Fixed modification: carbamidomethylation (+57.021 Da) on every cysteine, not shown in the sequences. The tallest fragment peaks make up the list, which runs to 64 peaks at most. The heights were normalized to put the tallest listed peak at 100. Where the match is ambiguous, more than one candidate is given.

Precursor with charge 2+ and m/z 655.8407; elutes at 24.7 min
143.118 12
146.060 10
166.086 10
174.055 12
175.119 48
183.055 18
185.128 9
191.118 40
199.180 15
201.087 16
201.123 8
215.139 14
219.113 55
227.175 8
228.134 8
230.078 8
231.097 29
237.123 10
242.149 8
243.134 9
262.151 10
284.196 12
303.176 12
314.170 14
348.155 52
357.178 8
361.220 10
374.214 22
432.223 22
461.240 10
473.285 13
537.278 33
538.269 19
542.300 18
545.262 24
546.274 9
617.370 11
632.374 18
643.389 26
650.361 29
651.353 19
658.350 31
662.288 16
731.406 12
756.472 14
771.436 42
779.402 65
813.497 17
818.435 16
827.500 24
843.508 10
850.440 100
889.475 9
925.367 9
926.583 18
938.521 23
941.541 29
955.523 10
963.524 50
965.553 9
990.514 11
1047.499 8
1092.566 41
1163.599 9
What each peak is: y1 +R (175.119), y2 +Q (303.176), y3 +A (374.214), y4 +Y (537.278), y5 +I (650.361), y6 +Q[Deamidated] (779.402), y7 +A (850.440), y8 +L (963.524), y9 +E (1092.566), y10 +A (1163.599), b2 +FA (219.113), b3 +E (348.155), b4 +L (461.240), y9-17^2+ (538.269), a2 (191.118), LA internal (185.128), AE internal (201.087), EL-28 internal (215.139), EL internal (243.134), AEL internal (314.170)
Potential peptides:
1. FAELAQ[Deamidated]IYAQR: 99%
Mods: deamidation on Q6; Calculated mass: 1309.6667 Da; Error: +0.1 ppm; Explained intensity: 49%; Bonds covered: 10 of 10; Organism: Homo sapiens; Precursor neutral mass: 1309.667 Da

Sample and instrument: The material is from Homo sapiens. Conditions of this sample: run type: fraction series; strain: Jurkat; material: cell lysate; extract: ubiquitinated peptides (COFRADIC enrichment); method: Q Exactive. Digested with trypsin. The peptide ions were fragmented by HCD.